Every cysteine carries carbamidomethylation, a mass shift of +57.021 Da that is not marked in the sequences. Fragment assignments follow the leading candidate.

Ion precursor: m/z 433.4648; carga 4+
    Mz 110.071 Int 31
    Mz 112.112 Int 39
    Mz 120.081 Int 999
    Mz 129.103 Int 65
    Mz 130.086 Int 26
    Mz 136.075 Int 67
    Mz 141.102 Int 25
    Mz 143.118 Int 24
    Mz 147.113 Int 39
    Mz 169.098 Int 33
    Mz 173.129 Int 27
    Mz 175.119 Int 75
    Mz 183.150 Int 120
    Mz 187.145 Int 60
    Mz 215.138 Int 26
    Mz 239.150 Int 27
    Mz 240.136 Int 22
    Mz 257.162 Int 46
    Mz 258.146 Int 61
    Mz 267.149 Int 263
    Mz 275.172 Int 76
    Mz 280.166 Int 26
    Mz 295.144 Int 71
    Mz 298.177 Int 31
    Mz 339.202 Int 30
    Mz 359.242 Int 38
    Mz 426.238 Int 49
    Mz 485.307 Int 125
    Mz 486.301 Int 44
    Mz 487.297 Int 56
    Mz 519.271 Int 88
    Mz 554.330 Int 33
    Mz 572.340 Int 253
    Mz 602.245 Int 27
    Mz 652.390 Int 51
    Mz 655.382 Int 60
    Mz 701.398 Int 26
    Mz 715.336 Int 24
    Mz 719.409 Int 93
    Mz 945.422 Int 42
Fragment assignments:
y1 +R 175.119
y3 +AL 359.242
y4 +C 519.271
b6 602.245
b7 +I 715.336
b9 +TE 945.422
Best candidate: AGDKDDITEPAVCALR (prob. 90%)
Modified residues: only the fixed ones; Theoretical neutral mass: 1729.8305 Da; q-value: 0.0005; From protein: Junction plakoglobin (JUP, P14923); Location: 445-460; Taxon: Homo sapiens

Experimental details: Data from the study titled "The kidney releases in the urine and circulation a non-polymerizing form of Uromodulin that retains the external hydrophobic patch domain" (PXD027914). Sample origin: Homo sapiens. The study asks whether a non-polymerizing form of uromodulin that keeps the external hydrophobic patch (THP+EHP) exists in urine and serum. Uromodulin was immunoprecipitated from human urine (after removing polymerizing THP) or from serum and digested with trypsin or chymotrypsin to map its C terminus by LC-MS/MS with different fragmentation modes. Conditions of this sample: material: urine; method: Orbitrap Exploris 480, FAIMS 3 compensation voltages, 180 min gradient. Proteins were proteolysed with trypsin. Fragment ions were generated by HCD.